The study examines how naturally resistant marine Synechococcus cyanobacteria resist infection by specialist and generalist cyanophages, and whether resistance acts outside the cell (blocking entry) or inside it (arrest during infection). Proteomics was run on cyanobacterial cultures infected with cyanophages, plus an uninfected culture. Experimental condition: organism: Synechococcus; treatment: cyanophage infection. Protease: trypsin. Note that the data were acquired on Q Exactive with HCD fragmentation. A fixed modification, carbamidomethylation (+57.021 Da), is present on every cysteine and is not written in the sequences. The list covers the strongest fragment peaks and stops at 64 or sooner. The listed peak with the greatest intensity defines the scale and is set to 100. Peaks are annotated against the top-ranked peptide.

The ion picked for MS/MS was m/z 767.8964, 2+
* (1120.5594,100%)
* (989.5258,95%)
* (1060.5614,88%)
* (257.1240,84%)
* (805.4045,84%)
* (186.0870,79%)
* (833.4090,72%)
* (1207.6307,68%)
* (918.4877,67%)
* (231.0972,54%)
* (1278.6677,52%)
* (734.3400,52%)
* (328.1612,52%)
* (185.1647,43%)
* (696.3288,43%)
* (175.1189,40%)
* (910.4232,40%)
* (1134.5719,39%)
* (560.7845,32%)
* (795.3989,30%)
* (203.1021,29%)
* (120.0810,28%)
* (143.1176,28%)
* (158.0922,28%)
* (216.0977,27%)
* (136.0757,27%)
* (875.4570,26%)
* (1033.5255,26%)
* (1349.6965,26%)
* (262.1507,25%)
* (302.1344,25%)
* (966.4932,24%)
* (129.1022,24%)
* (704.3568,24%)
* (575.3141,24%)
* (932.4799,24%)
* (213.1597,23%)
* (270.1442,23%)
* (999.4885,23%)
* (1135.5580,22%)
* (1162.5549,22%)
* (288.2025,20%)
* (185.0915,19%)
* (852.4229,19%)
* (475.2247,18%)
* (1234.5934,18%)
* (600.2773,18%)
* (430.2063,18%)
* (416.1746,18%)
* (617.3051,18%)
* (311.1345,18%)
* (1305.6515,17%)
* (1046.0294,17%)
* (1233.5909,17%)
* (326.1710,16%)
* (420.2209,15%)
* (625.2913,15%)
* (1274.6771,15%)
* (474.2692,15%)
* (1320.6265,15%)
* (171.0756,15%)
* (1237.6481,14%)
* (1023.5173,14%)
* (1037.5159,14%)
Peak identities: 175.1189 is y1 +R; 288.2025 is y2 +I; 474.2692 is y4 +GE; 575.3141 is y5 +T; 704.3568 is y6 +E; 805.4045 is y7 +T; 918.4877 is y8 +L; 989.5258 is y9 +A; 1060.5614 is y10 +A; 1207.6307 is y11 +F; 1278.6677 is y12 +A; 1349.6965 is y13 +A; 186.0870 is b2 +NA; 257.1240 is b3 +A; 328.1612 is b4 +A; 475.2247 is b5 +F; 617.3051 is b7 +AA; 311.1345 is b4-NH3; 600.2773 is b7-NH3; 158.0922 is a2; 203.1021 is int(TE-CO); 231.0972 is int(TE); 120.0810 is Imm-F
Suggested sequence: NAAAFAALTETGEIR (prob. 99%)
Molecular formula: C66H107N19O23
Theoretical neutral mass: 1533.7787 Da
Precursor mass error: -0.3 ppm
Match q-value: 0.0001
Measured neutral mass: 1533.778 Da